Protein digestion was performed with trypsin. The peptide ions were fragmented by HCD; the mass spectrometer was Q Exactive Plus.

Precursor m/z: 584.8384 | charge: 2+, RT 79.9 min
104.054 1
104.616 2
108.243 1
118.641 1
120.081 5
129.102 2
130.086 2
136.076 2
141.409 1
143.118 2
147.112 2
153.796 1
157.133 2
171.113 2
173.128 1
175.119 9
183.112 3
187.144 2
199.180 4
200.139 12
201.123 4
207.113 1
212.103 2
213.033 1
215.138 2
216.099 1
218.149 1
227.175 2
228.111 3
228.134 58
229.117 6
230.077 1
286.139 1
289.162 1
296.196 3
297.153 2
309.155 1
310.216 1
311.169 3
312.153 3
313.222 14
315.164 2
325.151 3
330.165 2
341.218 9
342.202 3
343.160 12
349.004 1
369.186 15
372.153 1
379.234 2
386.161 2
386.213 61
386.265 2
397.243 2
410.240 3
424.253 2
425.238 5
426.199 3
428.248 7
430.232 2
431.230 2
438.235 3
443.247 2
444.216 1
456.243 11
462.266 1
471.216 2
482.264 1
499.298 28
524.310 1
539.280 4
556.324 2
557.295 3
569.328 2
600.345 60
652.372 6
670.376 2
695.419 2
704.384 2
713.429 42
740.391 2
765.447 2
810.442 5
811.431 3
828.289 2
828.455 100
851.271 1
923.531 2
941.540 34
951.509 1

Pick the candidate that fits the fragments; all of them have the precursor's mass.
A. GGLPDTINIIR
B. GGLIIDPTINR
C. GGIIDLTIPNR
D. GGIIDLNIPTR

C, namely GGIIDLTIPNR. b and y ions with a match: 4 for A, 9 for B, 14 for C and 10 for D.

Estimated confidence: 0.99
Marked peaks: y_1+ at 175.119 | y_2+ at 289.162 | y_3+ at 386.213 | y_4+ at 499.298 | y_5+ at 600.345 | y_6+ at 713.429 | y_7+ at 828.455 | y_8+ at 941.540 | y_10++ at 556.324 | b_3+ at 228.134 | b_4+ at 341.218 | b_5+ at 456.243 | b_6+ at 569.328 | b_7+ at 670.376 | y_3-NH3+ at 369.186 | y_6-H2O+ at 695.419 | y_7-H2O+ at 810.442 | y_7-NH3+ at 811.431 | y_8-H2O+ at 923.531 | y_8-H2O++ at 462.266 | b_5-H2O+ at 438.235 | b_8-H2O+ at 765.447 | a_3+ at 200.139 | a_4+ at 313.222 | a_5+ at 428.248 | internal GI-CO at 143.118 | internal GI at 171.113 | internal LT-CO at 187.144 | internal II-CO at 199.180 | internal ID-CO at 201.123 | internal PN at 212.103 | internal LT at 215.138 | internal II at 227.175 | internal ID at 229.117 | internal DLT-H2O at 312.153 | internal DLT at 330.165 | internal IID at 342.202 | internal IDLT at 443.247